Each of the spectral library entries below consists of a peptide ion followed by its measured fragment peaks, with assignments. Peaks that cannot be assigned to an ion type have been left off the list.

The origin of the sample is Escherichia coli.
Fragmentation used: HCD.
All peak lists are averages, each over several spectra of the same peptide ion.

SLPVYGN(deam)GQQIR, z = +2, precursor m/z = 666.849
101.071,8 <imm(Q)>
112.087,2 <imm(R-NH3)>
136.076,17 <imm(Y)>
158.092,4 <y1-NH3>
169.134,100 <int PV-CO>
173.128,35 <a2>
175.119,23 <y1>
183.113,4 <b2-H2O>
197.128,66 <int PV>
201.123,17 <b2>
288.203,4 <y2>
298.176,10 <b3>
360.192,9 <int PVY>
397.246,2 <b4>
416.262,2 <y3>
468.730,3 <y8(2+)>
532.240,4 <int PVYGN(deam)>
566.791,23 <y10(2+)>
601.342,32 <y5>
716.369,16 <y6>
773.389,46 <y7>
919.432,3 <y8-NH3>
936.453,88 <y8>
1035.522,16 <y9>
1132.575,15 <y10>
Est. probability: 99%